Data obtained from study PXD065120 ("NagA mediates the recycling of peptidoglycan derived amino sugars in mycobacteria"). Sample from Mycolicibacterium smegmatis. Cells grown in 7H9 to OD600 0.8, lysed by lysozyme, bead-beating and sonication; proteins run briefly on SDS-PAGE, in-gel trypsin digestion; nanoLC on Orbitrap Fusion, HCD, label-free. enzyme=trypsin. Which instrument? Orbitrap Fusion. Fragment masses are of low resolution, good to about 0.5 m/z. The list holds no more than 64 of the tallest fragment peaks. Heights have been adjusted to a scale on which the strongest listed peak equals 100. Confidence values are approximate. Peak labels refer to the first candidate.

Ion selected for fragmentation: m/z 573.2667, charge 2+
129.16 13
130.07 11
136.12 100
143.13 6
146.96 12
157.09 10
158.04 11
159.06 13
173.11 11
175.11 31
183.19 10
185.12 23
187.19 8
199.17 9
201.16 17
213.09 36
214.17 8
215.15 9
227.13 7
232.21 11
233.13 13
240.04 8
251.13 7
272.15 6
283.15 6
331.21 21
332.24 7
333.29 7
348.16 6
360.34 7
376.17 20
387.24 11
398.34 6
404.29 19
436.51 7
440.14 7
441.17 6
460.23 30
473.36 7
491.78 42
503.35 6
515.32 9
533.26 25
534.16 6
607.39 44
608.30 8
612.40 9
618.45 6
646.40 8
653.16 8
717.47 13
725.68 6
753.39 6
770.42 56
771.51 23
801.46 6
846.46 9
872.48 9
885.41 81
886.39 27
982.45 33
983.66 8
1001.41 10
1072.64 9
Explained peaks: 175.11: y1 +R | 232.21: y2 +G | 331.21: y3 +V | 460.23: y4 +E | 607.39: y5 +F | 770.42: y6 +Y | 885.41: y7 +D | 982.45: y8 +P | 491.78: y8^2 | 376.17: b3 +YPD | 157.09: y1-18 | 158.04: y1-17 | 215.15: y2-17 | 753.39: y6-17 | 233.13: a2 | 348.16: a3 | 608.30: y5 iso1 | 771.51: y6 iso1 | 886.39: y7 iso1
Sequence: YPDYFEVGR, near certain, 98%
Theoretical neutral mass: 1144.5189 Da | Cleavages seen: 8 of 8 | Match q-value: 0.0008 | Protein match: UPF0336 protein MSMEG_0948 (MSMEG_0948, A0QR13) | Location: 14-22 | Protein's organism: Mycolicibacterium smegmatis | Observed mass: 1144.519 Da